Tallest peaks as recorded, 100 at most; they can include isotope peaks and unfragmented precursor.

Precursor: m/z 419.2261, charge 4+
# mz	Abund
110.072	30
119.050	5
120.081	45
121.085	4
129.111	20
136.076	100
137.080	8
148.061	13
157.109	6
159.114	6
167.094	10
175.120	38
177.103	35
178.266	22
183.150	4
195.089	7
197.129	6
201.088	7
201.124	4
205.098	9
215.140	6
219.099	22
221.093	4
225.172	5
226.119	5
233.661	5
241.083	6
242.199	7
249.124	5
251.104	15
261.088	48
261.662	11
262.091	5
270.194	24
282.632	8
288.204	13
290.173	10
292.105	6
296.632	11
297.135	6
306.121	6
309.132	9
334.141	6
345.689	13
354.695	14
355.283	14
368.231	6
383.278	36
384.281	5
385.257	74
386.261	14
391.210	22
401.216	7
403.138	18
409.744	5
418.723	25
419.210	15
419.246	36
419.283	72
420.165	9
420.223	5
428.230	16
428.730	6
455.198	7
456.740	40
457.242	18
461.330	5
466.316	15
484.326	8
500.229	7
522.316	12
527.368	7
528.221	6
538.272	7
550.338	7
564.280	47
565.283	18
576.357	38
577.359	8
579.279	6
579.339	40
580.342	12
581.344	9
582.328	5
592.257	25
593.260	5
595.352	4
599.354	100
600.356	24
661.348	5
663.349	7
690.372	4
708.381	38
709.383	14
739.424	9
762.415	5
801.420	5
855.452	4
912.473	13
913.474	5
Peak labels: 175.12 -> y1, 288.20 -> y2, 385.26 -> y3, 522.32 -> y4, 261.66 -> y4²⁺, 579.34 -> y5, 290.17 -> y5²⁺, 708.38 -> y6, 354.70 -> y6²⁺, 855.45 -> y7, 428.23 -> y7²⁺, 912.47 -> y8, 456.74 -> y8²⁺, 538.27 -> y9²⁺, 270.19 -> b2, 383.28 -> b3, 484.33 -> b4, 599.35 -> b5, 762.42 -> b6, 157.11 -> y1-H2O, 368.23 -> y3-NH3, 690.37 -> y6-H2O, 345.69 -> y6-H2O²⁺, 466.32 -> b4-H2O, 233.66 -> b4-H2O²⁺, 582.33 -> b5-NH3, 401.22 -> b7-H2O²⁺, 242.20 -> a2, 355.28 -> a3, 167.09 -> int GH-CO, 177.10 -> int GF-CO, 195.09 -> int GH, 197.13 -> int LT-H2O, 205.10 -> int GF, 215.14 -> int LT, 221.09 -> int YG, 334.14 -> int GFE, 110.07 -> H immonium, 120.08 -> F immonium, 136.08 -> Y immonium, 121.09 -> F immonium 13C, 137.08 -> Y immonium 13C, 384.28 -> b3 13C, 386.26 -> y3 13C, 428.73 -> y7²⁺ 13C, 457.24 -> y8²⁺ 13C, 580.34 -> y5 13C, 581.34 -> y5 13C2, 600.36 -> b5 13C, 709.38 -> y6 13C, 913.47 -> y8 13C
Call: RILTDYGFEGHPLR
Est. probability: 0.99
Modifications: none
Monoisotopic mass: 1672.8685 Da
Share of listed intensity explained: 59%
Cleavages seen: 12 of 13
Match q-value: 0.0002
Taxon: Rhizobium etli
Measured neutral mass: 1672.875 Da

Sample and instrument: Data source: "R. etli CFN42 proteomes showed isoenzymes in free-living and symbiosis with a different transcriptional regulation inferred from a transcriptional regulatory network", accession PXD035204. Sample: Rhizobium etli CFN 42. Sample conditions: strain: CFN42; material: bacteroids from root nodules; setting: symbiosis with Phaseolus vulgaris; time: 18 days post-inoculation. Digestion: trypsin. Tandem mass spectra were obtained on LTQ by means of HCD fragmentation.